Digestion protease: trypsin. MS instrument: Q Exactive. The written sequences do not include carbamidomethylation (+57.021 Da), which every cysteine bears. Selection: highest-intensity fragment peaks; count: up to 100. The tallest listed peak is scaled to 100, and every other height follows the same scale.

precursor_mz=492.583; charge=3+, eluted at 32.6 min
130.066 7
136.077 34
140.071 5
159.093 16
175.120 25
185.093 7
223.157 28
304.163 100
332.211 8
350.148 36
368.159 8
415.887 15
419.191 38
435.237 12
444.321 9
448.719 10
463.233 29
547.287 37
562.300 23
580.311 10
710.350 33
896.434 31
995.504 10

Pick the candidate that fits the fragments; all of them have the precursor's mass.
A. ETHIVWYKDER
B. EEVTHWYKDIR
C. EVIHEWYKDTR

The answer is A.

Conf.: very strong, 99%
Ion assignments: y2 (304.163); y3 (419.191); y4 (547.287); b3-H2O (350.148); immonium Y (136.077); y5 (710.350); y6 (896.434); b4-H2O (463.233); y1 (175.120); b5-H2O (562.300); immonium W (159.093); y9 3+ (415.887); b5 (580.311); y7 (995.504); y6 2+ (448.719); b3 (368.159)